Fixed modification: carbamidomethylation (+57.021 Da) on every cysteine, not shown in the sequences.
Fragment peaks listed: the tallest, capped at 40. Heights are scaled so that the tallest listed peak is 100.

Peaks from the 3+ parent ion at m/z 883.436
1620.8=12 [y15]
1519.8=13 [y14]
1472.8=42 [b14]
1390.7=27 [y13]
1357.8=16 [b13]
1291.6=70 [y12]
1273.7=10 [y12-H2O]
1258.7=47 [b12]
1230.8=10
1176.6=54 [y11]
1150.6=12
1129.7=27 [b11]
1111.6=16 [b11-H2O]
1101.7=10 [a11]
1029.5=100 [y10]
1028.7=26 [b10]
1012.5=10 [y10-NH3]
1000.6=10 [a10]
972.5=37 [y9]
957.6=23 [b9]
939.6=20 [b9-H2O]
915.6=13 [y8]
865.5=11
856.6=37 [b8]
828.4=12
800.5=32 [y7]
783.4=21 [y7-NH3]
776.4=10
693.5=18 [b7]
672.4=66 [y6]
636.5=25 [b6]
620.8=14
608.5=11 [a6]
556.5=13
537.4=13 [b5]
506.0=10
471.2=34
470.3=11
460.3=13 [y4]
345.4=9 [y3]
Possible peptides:
* VRAPLVGYTATEVDFGGDQPDDVAR (confidence 98%)
PTMs: none | Theoretical neutral mass: 2647.2878 Da | Share of listed intensity explained: 86% | Backbone bonds with an ion: 17 of 24 | Order taken from the database: V1-L5, P20-D21, V23-R25

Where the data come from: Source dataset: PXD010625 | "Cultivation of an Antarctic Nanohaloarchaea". Recorded for this sample: run type: fraction series; organism: Candidatus Nanohaloarchaeum antarcticus with Halorubrum lacusprofundi (enrichment co-culture); material: cells (whole cell protein extract); extract: SDS-PAGE gel slice, in-gel trypsin digest; fraction: gel slice 95-175 kDa. Digestion: trypsin. Analysis was carried out on Orbitrap Fusion Lumos. Fragment tolerance: 0.5 m/z.